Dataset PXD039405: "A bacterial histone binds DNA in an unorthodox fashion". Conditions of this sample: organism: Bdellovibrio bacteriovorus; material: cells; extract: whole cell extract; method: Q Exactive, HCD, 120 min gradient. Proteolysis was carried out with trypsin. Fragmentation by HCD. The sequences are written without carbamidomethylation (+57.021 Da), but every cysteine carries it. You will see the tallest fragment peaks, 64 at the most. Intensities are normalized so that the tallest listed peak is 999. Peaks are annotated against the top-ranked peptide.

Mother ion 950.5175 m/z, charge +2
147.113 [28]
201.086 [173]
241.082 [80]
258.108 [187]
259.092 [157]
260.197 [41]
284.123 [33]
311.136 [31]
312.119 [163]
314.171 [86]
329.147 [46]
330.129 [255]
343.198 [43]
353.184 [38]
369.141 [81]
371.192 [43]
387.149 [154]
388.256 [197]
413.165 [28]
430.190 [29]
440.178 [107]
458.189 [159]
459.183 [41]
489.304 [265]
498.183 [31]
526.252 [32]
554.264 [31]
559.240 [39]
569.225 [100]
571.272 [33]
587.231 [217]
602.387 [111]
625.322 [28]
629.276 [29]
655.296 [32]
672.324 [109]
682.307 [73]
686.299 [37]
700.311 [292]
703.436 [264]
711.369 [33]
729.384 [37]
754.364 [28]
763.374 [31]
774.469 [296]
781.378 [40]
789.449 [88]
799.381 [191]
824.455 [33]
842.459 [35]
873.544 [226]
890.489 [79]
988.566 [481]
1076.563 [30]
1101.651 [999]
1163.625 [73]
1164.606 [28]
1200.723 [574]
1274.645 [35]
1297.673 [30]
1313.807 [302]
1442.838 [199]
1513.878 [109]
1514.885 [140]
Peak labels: 147.113 -> y1 +K | 260.197 -> y2 +I | 388.256 -> y4 +GA | 489.304 -> y5 +T | 602.387 -> y6 +L | 703.436 -> y7 +T | 774.469 -> y8 +A | 873.544 -> y9 +V | 988.566 -> y10 +D | 1101.651 -> y11 +I | 1200.723 -> y12 +V | 1313.807 -> y13 +L | 1442.838 -> y14 +E | 1513.878 -> y15 +A | 258.108 -> b3 +GAE | 387.149 -> b4 +E | 458.189 -> b5 +A | 587.231 -> b6 +E | 700.311 -> b7 +L | 799.381 -> b8 +V | 369.141 -> b4-H2O | 440.178 -> b5-H2O | 569.225 -> b6-H2O | 682.307 -> b7-H2O | 781.378 -> b8-H2O | 430.190 -> a5 | 559.240 -> a6 | 672.324 -> a7 | 201.086 -> int(AE) | 241.082 -> int(EE-H2O) | 259.092 -> int(EE) | 312.119 -> int(AEE-H2O) | 314.171 -> int(AEL) | 330.129 -> int(AEE) | 343.198 -> int(LTGA) | 1514.885 -> y15 isotope
Sequence: GAEEAELVIDVATLTGAIK
Estimated confidence: 99%
Could also be: -
PTMs: none | Chemical formula: C83H142N20O30 | Error: +0.2 ppm | Share of listed intensity explained: 87% | Backbone bonds with an ion: 15 of 18 | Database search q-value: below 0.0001 | Species: Bdellovibrio bacteriovorus